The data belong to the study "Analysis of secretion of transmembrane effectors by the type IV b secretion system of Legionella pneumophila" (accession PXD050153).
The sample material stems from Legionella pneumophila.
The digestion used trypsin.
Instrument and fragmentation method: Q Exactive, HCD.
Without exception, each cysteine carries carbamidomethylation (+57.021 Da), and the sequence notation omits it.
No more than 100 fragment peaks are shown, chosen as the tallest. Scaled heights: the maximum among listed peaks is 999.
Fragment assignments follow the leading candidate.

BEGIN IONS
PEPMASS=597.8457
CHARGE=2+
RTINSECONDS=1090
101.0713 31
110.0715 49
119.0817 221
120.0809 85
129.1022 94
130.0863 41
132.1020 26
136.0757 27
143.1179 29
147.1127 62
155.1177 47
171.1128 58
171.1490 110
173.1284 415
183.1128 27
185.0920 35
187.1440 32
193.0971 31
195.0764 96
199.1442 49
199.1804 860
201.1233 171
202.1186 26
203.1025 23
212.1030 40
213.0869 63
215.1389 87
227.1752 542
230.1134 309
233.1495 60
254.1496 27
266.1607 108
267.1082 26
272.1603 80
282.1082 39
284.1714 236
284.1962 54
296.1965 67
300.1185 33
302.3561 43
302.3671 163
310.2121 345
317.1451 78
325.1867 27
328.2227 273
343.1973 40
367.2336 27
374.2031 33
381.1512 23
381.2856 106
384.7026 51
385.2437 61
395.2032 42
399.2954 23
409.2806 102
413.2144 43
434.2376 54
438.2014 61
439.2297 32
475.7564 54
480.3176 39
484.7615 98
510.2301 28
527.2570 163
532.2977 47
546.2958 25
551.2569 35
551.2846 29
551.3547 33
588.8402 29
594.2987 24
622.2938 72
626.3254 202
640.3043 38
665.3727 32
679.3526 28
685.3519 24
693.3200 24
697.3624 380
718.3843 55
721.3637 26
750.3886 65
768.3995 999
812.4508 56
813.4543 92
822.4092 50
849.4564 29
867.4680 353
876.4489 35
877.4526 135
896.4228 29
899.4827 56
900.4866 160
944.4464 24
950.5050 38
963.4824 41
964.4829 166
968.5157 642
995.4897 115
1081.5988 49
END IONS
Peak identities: y1 = 147.1127, y2 = 284.1714, y3 = 413.2144, y4 = 527.2570, y5 = 626.3254, y6 = 697.3624, y7 = 768.3995, y7^2 = 384.7026, y8 = 867.4680, y8^2 = 434.2376, y9 = 968.5157, y9^2 = 484.7615, y10 = 1081.5988, b2 = 227.1752, b3 = 328.2227, y1-H2O = 129.1022, y1-NH3 = 130.0863, y2-H2O = 266.1607, y3-H2O = 395.2032, y4-NH3 = 510.2301, y6-H2O = 679.3526, y7-H2O = 750.3886, y8-H2O = 849.4564, y9-H2O = 950.5050, y9-H2O^2 = 475.7564, y10-H2O^2 = 532.2977, b3-H2O = 310.2121, b4-H2O = 409.2806, b5-H2O = 480.3176, b6-H2O = 551.3547, a2 = 199.1804, prec-H2O^2 = 588.8402, int(VA-CO) = 143.1179, int(VA) = 171.1128, int(TV-CO) = 173.1284, int(TV-H2O) = 183.1128, int(LT-CO) = 187.1440, int(TV) = 201.1233, int(LT) = 215.1389, int(TVA-H2O) = 254.1496, int(EH) = 267.1082, int(TVA) = 272.1603, int(TVAA) = 343.1973, int(NEH) = 381.1512, int(LTVA) = 385.2437, imm. H = 110.0715
Likeliest peptide: LLTVAAVNEHK - 99%
Mods: none; Calculated monoisotopic mass: 1193.6768 Da; Precursor error: +0.0 ppm; Intensity explained: 68%; Order not shown by the fragments: none
Looks chimeric with: TQSPDLLSGM[+15.9949]K, 2+, precursor 596.80. Ions: b2 = 230.1134, b3 = 317.1451, y4 = 438.2014, y5 = 551.2846, y8 = 876.4489, y9 = 963.4824